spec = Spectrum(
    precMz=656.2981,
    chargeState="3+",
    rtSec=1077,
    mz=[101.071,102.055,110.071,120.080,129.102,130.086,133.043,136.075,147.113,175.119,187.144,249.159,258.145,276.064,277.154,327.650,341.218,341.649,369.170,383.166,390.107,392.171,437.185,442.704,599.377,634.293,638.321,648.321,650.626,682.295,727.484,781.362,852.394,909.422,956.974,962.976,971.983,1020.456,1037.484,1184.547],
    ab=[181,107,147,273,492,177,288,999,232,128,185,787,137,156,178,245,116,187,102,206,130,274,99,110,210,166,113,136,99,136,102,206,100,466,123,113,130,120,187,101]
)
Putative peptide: DREGSHTFQGAFGC(cam)ELR
Estimated confidence: 0.99
Modified residues: carbamidomethylation on C14
Error: -1.4 ppm
Observed mass: 1965.872 Da
Peak assignments:
- 101.071: imm Q
- 102.055: imm E
- 110.071: imm H
- 120.080: imm F
- 133.043: imm C(cam)
- 175.119: y1
- 341.649: b6^2
- 383.166: b3-18
- 392.171: b7^2
- 634.293: y5
- 650.626: precursor-17^3
- 682.295: b6
- 781.362: y6
- 852.394: y7
- 909.422: y8
- 1020.456: y9-17
- 1037.484: y9
- 1184.547: y10

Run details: The enzyme used for digestion was trypsin. The data come from Orbitrap Exploris 480.